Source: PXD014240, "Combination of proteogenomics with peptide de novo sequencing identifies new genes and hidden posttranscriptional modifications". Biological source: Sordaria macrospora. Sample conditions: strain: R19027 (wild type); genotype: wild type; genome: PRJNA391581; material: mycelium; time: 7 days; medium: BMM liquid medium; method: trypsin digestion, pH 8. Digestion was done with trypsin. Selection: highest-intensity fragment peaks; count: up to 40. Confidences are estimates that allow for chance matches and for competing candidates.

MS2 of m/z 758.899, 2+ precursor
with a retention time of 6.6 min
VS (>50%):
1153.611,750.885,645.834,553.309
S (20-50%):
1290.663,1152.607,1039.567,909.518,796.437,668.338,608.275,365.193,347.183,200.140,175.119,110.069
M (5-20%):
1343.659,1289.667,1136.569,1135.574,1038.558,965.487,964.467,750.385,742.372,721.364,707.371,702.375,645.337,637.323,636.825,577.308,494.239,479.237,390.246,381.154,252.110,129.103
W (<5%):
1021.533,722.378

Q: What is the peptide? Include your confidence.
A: {"NLHNEIKDYSKR": 0.99}

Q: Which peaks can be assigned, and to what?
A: 175.119 (y1) | 200.140 (a2) | 252.110 (int. HN) | 347.183 (b3-H2O) | 365.193 (b3) | 381.154 (int. HNE) | 390.246 (y3) | 479.237 (b4) | 494.239 (int. LHNE) | 553.309 (y4) | 608.275 (b5) | 636.825 (y10-NH3^2+) | 645.337 (y10^2+) | 668.338 (y5) | 721.364 (b6) | 750.385 (precursor-NH3^2+) | 796.437 (y6) | 909.518 (y7) | 1021.533 (y8-NH3) | 1038.558 (y8) | 1135.574 (y9-NH3) | 1152.607 (y9) | 1289.667 (y10)

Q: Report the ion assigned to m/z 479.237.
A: That's b4 at m/z 479.237, in other words the first 4 residues (NLHN), charge 1+.

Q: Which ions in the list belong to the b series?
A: b3, b4, b5 and b6.

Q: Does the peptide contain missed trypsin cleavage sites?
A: After K7 and K11; 2 in total.

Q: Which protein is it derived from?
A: PH domain-containing protein (SMACR_06313, A0A8S9A2Y7), residues 131 to 142.